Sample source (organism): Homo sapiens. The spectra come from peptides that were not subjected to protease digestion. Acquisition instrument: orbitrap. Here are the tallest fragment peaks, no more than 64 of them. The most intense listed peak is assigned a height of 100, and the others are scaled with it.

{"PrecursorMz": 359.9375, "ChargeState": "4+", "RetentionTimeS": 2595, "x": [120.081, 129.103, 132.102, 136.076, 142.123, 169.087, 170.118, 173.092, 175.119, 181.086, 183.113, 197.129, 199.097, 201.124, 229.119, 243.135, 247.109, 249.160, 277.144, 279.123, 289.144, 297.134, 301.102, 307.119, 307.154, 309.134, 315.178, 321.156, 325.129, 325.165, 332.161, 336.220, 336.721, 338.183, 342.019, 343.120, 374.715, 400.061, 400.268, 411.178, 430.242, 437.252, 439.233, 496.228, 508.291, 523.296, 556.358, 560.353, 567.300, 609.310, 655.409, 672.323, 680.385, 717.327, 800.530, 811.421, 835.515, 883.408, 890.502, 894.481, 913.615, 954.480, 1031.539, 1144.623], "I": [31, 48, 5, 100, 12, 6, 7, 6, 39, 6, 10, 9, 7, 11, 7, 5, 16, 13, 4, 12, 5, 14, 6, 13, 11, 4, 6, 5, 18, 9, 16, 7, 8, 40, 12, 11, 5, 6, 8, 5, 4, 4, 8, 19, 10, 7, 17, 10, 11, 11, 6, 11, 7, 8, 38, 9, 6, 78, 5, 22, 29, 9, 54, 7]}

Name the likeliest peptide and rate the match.
EYLHSRDVVYR, probability 99%

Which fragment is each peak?
175.12 (y(1)) | 338.18 (y(2)) | 437.25 (y(3)) | 894.48 (y(7)) | 1031.54 (y(8)) | 1144.62 (y(9)) | 321.16 (y(2)-NH3) | 439.23 (y(7)-NH3^2+) | 883.41 (b(7)-H2O) | 496.23 (HSRD internal) | 136.08 (imm(Y))

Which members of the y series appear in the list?
y1, y2, y3, y7, y8 and y9.